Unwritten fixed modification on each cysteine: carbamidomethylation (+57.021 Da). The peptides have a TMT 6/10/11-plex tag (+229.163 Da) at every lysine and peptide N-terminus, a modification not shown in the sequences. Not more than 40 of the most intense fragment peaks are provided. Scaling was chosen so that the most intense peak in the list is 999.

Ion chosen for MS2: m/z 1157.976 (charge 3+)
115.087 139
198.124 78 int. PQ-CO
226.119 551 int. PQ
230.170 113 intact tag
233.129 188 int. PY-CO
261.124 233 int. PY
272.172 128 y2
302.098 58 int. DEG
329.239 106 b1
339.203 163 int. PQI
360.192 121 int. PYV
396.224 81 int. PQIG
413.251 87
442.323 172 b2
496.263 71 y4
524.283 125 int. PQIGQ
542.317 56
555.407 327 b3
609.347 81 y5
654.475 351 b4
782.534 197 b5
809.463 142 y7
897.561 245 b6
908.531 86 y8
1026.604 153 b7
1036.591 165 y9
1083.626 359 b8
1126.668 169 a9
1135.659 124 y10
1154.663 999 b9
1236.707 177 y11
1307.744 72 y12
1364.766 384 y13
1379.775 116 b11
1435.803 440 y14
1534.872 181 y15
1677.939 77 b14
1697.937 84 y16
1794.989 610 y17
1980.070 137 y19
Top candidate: VLLVQDEGAPQIGQPYVAGATVQVTVLSHPR
ID confidence: 99%
Modifications: only the fixed ones | Theoretical neutral mass: 3470.9088 Da | Explained intensity: 97% | Backbone bonds with an ion: 25 of 30 | Neutral mass: 3470.906 Da | Order not fixed by the main ion series: P10-Q11, G13-Q14, T25-V26, S28-H29, P30-R31

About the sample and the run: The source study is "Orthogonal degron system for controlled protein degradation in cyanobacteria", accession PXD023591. The sample derives from Synechococcus elongatus PCC 7942 = FACHB-805. Experimental condition: strain: PCC 7942; method: TMT labelling, nanoLC-MS/MS Q Exactive HF-X, HCD DDA; mixed conditions: uninduced, 2 h induced, 4 h induced degron system (3 replicates each). The protein sample was treated with trypsin for digestion.